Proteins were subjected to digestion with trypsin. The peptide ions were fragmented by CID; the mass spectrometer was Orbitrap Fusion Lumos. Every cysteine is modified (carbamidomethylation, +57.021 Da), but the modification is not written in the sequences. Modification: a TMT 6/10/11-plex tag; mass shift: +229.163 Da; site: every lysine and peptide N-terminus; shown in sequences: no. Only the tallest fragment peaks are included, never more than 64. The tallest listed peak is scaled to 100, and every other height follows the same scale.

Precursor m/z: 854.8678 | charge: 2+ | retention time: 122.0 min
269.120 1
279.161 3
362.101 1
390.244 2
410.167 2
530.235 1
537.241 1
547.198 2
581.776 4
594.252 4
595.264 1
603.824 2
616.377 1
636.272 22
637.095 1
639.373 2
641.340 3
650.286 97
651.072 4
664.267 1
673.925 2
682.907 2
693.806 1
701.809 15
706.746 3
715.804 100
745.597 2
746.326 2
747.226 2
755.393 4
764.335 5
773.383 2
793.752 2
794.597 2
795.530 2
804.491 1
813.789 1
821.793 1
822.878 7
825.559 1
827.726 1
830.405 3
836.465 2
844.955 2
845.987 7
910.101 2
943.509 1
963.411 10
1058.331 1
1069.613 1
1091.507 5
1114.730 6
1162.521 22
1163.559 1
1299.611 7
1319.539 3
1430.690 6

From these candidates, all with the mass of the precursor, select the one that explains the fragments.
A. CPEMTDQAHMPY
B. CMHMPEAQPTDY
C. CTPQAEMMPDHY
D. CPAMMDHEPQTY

The answer is A, CPEMTDQAHMPY.

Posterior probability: 0.99
Explained peaks:
* 410.17 = y3
* 650.29 = b9++
* 715.80 = b10++
* 746.33 = y6
* 764.34 = b11++
* 963.41 = b6
* 1162.52 = b8
* 1319.54 = y11